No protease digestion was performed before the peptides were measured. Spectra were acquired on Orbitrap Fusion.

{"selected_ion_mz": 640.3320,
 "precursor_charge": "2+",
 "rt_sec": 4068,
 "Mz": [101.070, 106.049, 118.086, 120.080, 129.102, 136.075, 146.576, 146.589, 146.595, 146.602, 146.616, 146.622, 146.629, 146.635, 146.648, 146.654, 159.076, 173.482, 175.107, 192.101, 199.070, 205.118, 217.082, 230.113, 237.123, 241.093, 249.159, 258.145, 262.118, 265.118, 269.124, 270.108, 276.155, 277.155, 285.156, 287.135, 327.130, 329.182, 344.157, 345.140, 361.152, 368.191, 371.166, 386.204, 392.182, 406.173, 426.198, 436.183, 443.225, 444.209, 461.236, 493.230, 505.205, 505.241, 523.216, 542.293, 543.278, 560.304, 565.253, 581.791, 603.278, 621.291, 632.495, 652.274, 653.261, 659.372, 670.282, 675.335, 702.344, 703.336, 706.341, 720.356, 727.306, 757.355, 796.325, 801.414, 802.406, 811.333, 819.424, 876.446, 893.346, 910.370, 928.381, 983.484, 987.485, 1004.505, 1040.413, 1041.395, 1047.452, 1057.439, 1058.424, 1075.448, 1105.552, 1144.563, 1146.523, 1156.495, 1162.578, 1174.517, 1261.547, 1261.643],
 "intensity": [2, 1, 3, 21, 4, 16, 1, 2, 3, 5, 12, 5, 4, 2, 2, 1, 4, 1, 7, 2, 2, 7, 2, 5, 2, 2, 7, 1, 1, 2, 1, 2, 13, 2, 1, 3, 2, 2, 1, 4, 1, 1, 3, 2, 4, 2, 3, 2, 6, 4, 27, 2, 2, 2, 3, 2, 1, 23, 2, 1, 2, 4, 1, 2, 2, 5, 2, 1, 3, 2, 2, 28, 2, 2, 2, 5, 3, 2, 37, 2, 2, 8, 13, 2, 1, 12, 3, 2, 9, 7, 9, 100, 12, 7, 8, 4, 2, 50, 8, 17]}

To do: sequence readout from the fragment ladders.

A precursor at m/z 640.3320 with charge 2+ means a neutral mass of 1278.649 Da.

Reading from the C-terminal end, the y series starts at water plus a proton (19.018):
y1 118.086: +99.068 = V
y2 175.107: +57.021 = G
y3 276.155: +101.048 = T
y5 461.236: +185.081 = a gap that fits A + N, or G + Q (order open)
y6 560.304: +99.068 = V
y7 659.372: +99.068 = V
How far from the last y ion to MH+? 620.28 = unidentified residues

The b ladder begins at 1.007 (a proton) and is read from the N-terminus:
b2 277.155: +276.148 = a gap that fits L/I + Y (order open)
b3 392.182: +115.027 = D
b4 493.230: +101.048 = T
b5 621.291: +128.061 = Q
b6 720.356: +99.065 = V
b7 819.424: +99.068 = V
b8 876.446: +57.022 = G
b9 1004.505: +128.059 = Q
b10 1105.552: +101.047 = T
b11 1162.578: +57.026 = G
Subtracting water and the last b ion from MH+: 99.07 = V

Together the steps give [276.148 Da]DTQVVGQTGV, with each open stretch written as its mass.

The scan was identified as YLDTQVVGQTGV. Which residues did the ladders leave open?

276.148 = YL (calculated 276.147)
Peptide mass: 1278.646 Da (calculated).

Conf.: 99%
Fragment assignments:
y1 +V	118.086
y2 +G	175.107
y3 +T	276.155
y5 +GQ	461.236
y6 +V	560.304
y7 +V	659.372
b2 +YL	277.155
b3 +D	392.182
b4 +T	493.230
b5 +Q	621.291
b6 +V	720.356
b7 +V	819.424
b8 +G	876.446
b9 +Q	1004.505
b10 +T	1105.552
b11 +G	1162.578
y3-H2O	258.145
y4-H2O	386.204
y5-H2O	443.225
y5-NH3	444.209
y6-H2O	542.293
y6-NH3	543.278
b5-H2O	603.278
b6-H2O	702.344
b6-NH3	703.336
b7-H2O	801.414
b9-NH3	987.485
b11-H2O	1144.563
a2	249.159
int. GQT-H2O	269.124
int. VGQ	285.156
int. GQT	287.135
int. DTQ-H2O	327.130
int. TQV	329.182
int. GQTG	344.157
int. DTQ	345.140
immonium Q	101.070
immonium Y	136.075